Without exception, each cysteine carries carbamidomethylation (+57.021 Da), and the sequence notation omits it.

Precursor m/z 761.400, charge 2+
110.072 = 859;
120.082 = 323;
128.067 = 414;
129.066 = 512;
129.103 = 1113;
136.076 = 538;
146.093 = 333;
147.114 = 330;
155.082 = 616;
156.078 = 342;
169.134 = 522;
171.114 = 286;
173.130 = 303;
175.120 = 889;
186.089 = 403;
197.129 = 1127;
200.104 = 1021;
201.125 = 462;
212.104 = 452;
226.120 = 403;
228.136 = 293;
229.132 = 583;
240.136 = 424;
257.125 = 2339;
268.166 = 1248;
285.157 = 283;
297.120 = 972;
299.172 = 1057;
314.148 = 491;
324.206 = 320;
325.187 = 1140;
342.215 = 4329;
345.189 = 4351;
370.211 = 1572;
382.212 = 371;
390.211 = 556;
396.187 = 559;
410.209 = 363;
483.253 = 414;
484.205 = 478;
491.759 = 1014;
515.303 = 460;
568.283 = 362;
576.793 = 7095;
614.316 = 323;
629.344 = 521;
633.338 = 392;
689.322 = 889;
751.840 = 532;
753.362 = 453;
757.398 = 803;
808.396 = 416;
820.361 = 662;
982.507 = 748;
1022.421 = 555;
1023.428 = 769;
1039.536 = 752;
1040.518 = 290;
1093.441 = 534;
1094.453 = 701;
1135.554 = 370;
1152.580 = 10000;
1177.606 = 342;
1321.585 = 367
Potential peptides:
1) GAAGLP(ox)GPQGANGIP(ox)GR (75%)
Measured neutral mass: 1520.785 Da
Fragment ions: 175.120 is y1, 345.189 is y3, 629.344 is y6, 757.398 is y8, 982.507 is y10, 491.759 is y10(2+), 1039.536 is y11, 1152.580 is y12, 576.793 is y12(2+), 633.338 is y13(2+), 129.066 is b2, 200.104 is b3, 257.125 is b4, 370.211 is b5, 483.253 is b6, 1177.606 is b14, 1135.554 is y12-17, 568.283 is y12-17(2+), 229.132 is a4, 342.215 is a5, 155.082 is int. GP, 171.114 is int. GL, 186.089 is int. QG, 226.120 is int. PQ, 285.157 is int. NGI, 396.187 is int. P(ox)GPQ

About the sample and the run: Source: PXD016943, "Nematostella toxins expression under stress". Sampled organism(s): Nematostella vectensis. The digest was prepared with trypsin. Measured on Q Exactive (HCD).